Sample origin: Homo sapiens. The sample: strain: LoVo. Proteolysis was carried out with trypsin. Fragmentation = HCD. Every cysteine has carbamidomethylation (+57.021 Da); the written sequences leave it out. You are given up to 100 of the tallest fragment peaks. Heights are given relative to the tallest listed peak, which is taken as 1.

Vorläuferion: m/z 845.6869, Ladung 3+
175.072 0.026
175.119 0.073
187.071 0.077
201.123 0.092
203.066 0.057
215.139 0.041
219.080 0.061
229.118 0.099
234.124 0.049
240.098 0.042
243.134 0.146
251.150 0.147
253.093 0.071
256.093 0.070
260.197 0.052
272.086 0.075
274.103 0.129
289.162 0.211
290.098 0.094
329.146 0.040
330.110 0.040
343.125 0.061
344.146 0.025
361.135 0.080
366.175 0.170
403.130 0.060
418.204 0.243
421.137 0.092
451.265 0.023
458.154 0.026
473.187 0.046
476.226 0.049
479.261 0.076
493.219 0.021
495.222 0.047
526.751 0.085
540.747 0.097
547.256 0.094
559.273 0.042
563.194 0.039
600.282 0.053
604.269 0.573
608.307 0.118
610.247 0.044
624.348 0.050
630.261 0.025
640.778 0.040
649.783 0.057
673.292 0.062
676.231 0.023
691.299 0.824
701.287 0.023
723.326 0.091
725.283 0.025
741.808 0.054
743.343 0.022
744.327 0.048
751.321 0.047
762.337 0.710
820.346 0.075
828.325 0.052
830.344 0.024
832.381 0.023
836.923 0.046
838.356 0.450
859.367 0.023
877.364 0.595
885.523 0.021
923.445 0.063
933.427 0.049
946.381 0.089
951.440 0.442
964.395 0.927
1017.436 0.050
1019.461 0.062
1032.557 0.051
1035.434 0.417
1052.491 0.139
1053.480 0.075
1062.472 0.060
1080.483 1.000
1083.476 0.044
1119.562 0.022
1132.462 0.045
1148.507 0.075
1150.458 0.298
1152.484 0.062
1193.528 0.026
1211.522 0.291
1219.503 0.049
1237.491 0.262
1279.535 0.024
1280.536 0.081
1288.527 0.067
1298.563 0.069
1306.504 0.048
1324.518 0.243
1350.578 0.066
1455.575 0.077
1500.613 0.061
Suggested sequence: IHDLEDDLEMSSDASDASGEEGGR
Assignment confidence: very strong, 99%
Alternatives: none
Modified residues: none
Theoretical neutral mass: 2534.0351 Da
Taxon: Homo sapiens
Order not shown by the fragments: I1-H2, G19-E20
Explained peaks: internal SS 175.072, y1 175.119, internal DA 187.071, internal DL-CO 201.123, internal SD 203.066, internal LE-CO 215.139, internal MS 219.080, internal DL 229.118, internal LE 243.134, b2 251.150, internal HD 253.093, internal SDA-H2O 256.093, internal SSD-H2O 272.086, internal SDA 274.103, y3 289.162, internal SSD 290.098, internal DDL 344.146, internal SSDA 361.135, b3 366.175, y4 418.204, internal MSSD 421.137, a4 451.265, internal DLED 473.187, b8^2 476.226, b4 479.261, internal HDLE 495.222, b9^2 540.747, y6 604.269, b5 608.307, y13-H2O^2 610.247, b11-H2O^2 640.778, b11^2 649.783, y7-H2O 673.292, y7 691.299, b6 723.326, b13-H2O^2 741.808, y8-H2O 744.327, y8 762.337, b7-H2O 820.346, b7 838.356, y9 877.364, a8 923.445, b8-H2O 933.427, y10-H2O 946.381, b8 951.440, y10 964.395, y11 1035.434, a9 1052.491, b9-H2O 1062.472, b9 1080.483, y12 1150.458, b10 1211.522, y13 1237.491, b11-H2O 1280.536, b11 1298.563, y14-H2O 1306.504, y14 1324.518, y15 1455.575, b13 1500.613